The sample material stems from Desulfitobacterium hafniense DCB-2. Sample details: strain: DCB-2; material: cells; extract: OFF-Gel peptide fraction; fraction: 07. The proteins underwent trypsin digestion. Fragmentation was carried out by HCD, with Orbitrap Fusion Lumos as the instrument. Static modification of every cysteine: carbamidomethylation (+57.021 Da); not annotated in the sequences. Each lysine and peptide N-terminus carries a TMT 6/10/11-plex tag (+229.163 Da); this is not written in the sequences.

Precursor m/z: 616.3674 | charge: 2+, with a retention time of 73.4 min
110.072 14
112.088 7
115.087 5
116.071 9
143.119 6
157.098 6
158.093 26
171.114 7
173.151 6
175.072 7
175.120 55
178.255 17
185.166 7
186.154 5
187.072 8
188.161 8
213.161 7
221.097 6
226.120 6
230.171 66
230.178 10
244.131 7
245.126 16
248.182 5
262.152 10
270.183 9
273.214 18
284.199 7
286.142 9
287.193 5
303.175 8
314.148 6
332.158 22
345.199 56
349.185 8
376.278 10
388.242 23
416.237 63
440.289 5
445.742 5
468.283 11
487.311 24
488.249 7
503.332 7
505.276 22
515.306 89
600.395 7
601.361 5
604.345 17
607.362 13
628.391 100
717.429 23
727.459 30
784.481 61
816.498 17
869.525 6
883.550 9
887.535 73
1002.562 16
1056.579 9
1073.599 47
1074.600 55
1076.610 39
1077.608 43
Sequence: DAVLVGVSSR (99%)
Modified residues: only the fixed ones
Theoretical neutral mass: 1230.7135 Da
Share of listed intensity explained: 70%
Protein match: Transcriptional regulator MraZ (mraZ, B8FT65)
Residues: 102-111
Protein's organism: Desulfitobacterium hafniense
Neutral mass: 1230.720 Da
Peak identities:
110.072 14 none
112.088 7 immonium R-NH3
115.087 5 none
116.071 9 none
143.119 6 internal AV-CO
157.098 6 internal VG
158.093 26 y(1)-NH3
171.114 7 internal AV
173.151 6 none
175.072 7 internal SS
175.120 55 y(1)
178.255 17 none
185.166 7 internal VL-CO
186.154 5 none
187.072 8 none
188.161 8 none
213.161 7 internal VL
221.097 6 none
226.120 6 internal GVS-H2O
230.171 66 cleaved tag
230.178 10 none
244.131 7 internal GVS
245.126 16 y(2)-NH3
248.182 5 none
262.152 10 y(2)
270.183 9 internal LVG
273.214 18 none
284.199 7 internal AVL
286.142 9 none
287.193 5 none
303.175 8 none
314.148 6 none
332.158 22 y(3)-NH3
345.199 56 b(1)
349.185 8 y(3)
376.278 10 none
388.242 23 a(2)
416.237 63 b(2)
440.289 5 none
445.742 5 none
468.283 11 none
487.311 24 a(3)
488.249 7 y(5)-NH3
503.332 7 none
505.276 22 y(5)
515.306 89 b(3)
600.395 7 a(4)
601.361 5 none
604.345 17 y(6)
607.362 13 prec-H2O++
628.391 100 b(4)
717.429 23 y(7)
727.459 30 b(5)
784.481 61 b(6)
816.498 17 y(8)
869.525 6 y(9)-H2O
883.550 9 b(7)
887.535 73 y(9)
1002.562 16 none
1056.579 9 none
1073.599 47 none
1074.600 55 none
1076.610 39 none
1077.608 43 none